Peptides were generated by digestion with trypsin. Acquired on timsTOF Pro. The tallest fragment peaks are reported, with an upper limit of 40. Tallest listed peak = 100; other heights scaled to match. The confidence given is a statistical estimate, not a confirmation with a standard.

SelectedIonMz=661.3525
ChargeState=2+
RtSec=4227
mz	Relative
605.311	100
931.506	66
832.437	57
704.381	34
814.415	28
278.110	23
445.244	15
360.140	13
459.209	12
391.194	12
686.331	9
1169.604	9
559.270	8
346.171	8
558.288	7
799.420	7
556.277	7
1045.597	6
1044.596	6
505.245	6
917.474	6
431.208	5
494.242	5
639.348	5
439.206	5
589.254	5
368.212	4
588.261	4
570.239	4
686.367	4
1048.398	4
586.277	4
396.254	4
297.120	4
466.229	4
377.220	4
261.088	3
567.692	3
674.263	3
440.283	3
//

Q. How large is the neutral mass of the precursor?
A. Multiplying (m/z − 1.00728) by 2 gives a neutral mass of 1320.690 Da.

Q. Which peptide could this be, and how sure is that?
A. YNIVQVPMMVK
Conf.: almost certain, 99%

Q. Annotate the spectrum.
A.
605.311 → y5
931.506 → y8
832.437 → y7
704.381 → y6
278.110 → b2
360.140 → int. PMM
459.209 → int. VPMM
391.194 → b3
1045.597 → y9 isotope
1044.596 → y9
377.220 → y3
261.088 → b2-NH3
440.283 → int. IVQV

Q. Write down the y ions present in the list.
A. y3, y5, y6, y7, y8 and y9.

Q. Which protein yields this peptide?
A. Protein Z-dependent protease inhibitor isoform X1 (serpina10b, A0A9Q9Z1S7, Cyprinus carpio), residues 253 to 263; it is shared, with other genes numbering 1.

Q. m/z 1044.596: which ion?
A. At m/z 1044.596: y9, corresponding to the last 9 residues (IVQVPMMVK), charge 1+.